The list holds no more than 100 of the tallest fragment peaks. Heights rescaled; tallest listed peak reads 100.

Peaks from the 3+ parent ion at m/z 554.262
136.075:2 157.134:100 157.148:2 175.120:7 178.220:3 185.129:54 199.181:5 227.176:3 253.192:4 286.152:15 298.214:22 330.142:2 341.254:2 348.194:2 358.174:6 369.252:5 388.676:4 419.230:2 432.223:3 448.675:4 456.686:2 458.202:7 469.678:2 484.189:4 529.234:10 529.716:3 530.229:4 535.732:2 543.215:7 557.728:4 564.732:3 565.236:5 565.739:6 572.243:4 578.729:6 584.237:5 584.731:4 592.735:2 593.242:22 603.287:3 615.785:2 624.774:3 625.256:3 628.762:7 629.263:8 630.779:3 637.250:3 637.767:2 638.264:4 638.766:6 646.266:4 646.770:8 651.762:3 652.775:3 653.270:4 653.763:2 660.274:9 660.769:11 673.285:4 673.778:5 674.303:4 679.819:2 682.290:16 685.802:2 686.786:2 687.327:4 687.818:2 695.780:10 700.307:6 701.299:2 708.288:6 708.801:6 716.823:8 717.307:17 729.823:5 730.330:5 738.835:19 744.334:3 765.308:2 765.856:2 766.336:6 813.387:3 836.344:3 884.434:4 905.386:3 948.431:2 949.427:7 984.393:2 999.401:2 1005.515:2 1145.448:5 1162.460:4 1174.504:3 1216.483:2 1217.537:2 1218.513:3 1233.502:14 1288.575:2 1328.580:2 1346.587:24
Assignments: no assignments
Leading candidate: no confident match
Precursor neutral mass: 1659.764 Da

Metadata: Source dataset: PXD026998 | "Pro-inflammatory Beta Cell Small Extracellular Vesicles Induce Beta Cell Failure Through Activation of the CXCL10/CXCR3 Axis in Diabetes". The sample was prepared from Mus musculus. The sample: strain: MIN6; material: small extracellular vesicles from beta cells; treatment: pro-inflammatory cytokines. Proteins were proteolysed with trypsin. Instrument = Orbitrap Fusion Lumos; fragmentation = HCD.